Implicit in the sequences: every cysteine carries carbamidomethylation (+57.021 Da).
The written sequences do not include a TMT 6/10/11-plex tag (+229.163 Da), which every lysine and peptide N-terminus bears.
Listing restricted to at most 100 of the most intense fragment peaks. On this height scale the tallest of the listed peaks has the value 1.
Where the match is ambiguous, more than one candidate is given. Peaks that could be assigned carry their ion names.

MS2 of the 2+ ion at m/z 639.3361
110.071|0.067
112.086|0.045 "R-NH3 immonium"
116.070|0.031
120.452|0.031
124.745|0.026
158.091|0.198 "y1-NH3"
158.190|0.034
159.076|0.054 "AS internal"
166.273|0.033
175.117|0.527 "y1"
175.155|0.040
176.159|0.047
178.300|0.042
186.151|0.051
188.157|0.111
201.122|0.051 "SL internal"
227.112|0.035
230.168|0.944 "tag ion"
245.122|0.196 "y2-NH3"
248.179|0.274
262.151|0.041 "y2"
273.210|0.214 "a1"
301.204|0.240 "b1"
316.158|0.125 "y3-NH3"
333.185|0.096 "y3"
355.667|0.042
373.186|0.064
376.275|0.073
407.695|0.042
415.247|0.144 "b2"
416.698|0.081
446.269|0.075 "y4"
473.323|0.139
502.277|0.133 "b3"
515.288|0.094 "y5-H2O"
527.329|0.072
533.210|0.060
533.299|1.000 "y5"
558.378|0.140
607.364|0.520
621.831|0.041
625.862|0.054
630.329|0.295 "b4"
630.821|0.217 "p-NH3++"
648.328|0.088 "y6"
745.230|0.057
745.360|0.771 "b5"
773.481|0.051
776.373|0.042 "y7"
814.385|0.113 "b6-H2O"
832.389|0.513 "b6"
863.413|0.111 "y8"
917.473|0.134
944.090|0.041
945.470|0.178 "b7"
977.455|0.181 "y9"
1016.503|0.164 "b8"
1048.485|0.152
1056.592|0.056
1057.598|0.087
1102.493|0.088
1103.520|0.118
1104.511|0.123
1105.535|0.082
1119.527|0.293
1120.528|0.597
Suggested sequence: ANSQDSLASR
Confidence in the match: secure
Modifications: only the fixed ones
Formula: C48[13C]4H89N16[15N]O20
Share of listed intensity explained: 63%
Bond coverage: 9 of 9
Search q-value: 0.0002
Protein match: Microtubule-associated protein 1S (Map1s, Q8C052)
Protein positions: 460-469
Species: Mus musculus
Stretches of unproven order: none

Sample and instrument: Species listed for the study: Homo sapiens and Mus musculus. Digestion: trypsin. Fragmentation: HCD.